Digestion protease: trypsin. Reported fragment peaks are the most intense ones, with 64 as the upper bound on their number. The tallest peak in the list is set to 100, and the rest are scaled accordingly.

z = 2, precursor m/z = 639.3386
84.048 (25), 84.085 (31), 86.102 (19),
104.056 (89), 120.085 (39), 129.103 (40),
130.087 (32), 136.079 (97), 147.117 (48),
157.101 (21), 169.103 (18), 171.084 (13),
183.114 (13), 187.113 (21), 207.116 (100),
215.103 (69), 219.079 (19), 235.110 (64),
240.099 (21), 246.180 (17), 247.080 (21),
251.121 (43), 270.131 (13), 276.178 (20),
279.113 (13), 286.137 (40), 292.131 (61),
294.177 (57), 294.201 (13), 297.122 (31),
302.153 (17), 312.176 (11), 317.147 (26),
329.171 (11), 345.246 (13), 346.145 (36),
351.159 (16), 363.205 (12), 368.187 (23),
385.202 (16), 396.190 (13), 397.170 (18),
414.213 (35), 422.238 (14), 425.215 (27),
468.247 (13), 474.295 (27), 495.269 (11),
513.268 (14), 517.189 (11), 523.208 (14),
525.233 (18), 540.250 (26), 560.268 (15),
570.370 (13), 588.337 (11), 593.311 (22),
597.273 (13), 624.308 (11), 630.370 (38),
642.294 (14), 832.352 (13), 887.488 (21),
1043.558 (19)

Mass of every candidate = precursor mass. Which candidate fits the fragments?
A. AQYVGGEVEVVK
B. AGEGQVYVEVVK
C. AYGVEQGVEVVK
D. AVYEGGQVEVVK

The answer is C, AYGVEQGVEVVK.

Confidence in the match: very strong
Identified fragments:
207.116  a2
136.079  Y immonium
235.110  b2
292.131  b3
129.103  y1-H2O
286.137  internal GVE
630.370  y6
130.087  y1-NH3
474.295  y4
887.488  y8
1043.558  y10
246.180  y2
345.246  y3